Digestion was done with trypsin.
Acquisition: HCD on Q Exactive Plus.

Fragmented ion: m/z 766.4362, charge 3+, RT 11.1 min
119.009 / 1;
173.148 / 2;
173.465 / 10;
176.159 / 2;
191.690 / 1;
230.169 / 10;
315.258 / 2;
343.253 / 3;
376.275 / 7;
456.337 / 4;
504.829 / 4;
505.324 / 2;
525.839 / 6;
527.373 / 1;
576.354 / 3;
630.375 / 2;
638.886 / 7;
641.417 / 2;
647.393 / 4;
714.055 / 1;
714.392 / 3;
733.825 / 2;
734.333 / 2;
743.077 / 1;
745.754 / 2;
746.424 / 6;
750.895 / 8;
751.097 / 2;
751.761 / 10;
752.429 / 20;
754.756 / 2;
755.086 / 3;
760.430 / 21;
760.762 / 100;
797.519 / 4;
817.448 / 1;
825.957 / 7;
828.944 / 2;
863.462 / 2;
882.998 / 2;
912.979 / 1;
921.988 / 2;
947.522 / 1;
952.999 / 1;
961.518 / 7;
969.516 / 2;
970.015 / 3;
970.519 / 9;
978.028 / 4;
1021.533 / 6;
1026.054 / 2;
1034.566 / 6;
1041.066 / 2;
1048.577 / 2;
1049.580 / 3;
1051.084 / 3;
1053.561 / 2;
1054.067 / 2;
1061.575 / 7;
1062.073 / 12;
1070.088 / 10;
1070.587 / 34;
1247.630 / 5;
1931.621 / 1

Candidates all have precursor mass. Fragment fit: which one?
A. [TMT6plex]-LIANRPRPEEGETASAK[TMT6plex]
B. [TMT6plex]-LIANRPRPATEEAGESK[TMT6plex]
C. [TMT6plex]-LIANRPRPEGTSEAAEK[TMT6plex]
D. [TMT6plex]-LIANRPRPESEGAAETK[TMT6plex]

Best fit: C

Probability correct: 99%
Labelled peaks: 230.169 [intact tag] | 315.258 [a1] | 343.253 [b1] | 376.275 [y1] | 456.337 [b2] | 525.839 [b7^2] | 527.373 [b3] | 576.354 [y3] | 638.886 [b9^2] | 641.417 [b4] | 647.393 [y4] | 750.895 [y12^2] | 752.429 [b12-H2O^2] | 760.430 [prec-H2O^3] | 760.762 [prec-NH3^3] | 797.519 [b5] | 817.448 [b13-NH3^2] | 825.957 [b13^2] | 828.944 [y13^2] | 863.462 [y6] | 912.979 [y15-NH3^2] | 952.999 [b16-NH3^2] | 961.518 [b16^2] | 969.516 [y16-NH3^2] | 970.015 [y16-NH3^2 isotope] | 978.028 [y16^2] | 1021.533 [y8] | 1247.630 [y10]